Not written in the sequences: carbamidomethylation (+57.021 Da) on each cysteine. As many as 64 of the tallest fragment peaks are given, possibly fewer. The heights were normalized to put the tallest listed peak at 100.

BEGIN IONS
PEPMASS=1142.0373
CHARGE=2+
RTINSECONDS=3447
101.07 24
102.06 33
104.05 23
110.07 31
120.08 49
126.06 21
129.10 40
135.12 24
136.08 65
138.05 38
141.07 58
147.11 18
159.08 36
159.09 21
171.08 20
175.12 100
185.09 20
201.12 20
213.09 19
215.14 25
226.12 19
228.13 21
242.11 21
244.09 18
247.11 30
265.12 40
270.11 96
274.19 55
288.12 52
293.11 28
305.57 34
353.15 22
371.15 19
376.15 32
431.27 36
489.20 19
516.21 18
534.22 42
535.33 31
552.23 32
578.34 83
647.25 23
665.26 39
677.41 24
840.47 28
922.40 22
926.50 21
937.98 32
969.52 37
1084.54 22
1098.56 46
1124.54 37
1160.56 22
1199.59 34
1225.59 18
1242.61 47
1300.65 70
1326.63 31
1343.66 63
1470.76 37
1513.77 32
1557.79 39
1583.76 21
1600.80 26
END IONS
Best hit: GTEYTMSGLTTGDEYVFR(cit)VR
How sure: 90%
Close rivals: n/a
Elemental formula: C99H151N25O35S
Calculated monoisotopic mass: 2282.0525 Da
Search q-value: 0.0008
Protein: Titin (Ttn, A2ASS6)
Species: Mus musculus
Order taken from the database: G1-T2, Y4-T5, G8-L9, T11-G12
Fragment annotation: 175.12 (y1+); 270.11 (b3-H2O+); 578.34 (y4+); 136.08 (Y immonium); 1343.66 (y11+); 141.07 (b2-H2O+); 274.19 (y2+); 288.12 (b3+); 120.08 (F immonium); 1242.61 (y10+); 534.22 (b5-H2O+); 265.12 (YT internal); 665.26 (b6-H2O+); 1124.54 (y9-NH3+); 969.52 (y7+); 431.27 (y3+); 159.08 (b2+); 102.06 (E immonium); 552.23 (b5+); 1513.77 (y13+); 1326.63 (y11-NH3+); 247.11 (YT-H2O internal); 293.11 (EY internal); 840.47 (y6+); 1600.80 (y14+); 215.14 (LT internal); 677.41 (y5+); 104.05 (M immonium); 1084.54 (y8+); 922.40 (b9-H2O+); 1583.76 (y14-NH3+); 1225.59 (y10-NH3+)

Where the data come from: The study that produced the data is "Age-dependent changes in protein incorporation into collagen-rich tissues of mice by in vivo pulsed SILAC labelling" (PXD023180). The sample is from Mus musculus. Sample details: treatment: pulsed SILAC heavy lysine diet. Protein digestion was performed with trypsin. Dissociation method: HCD.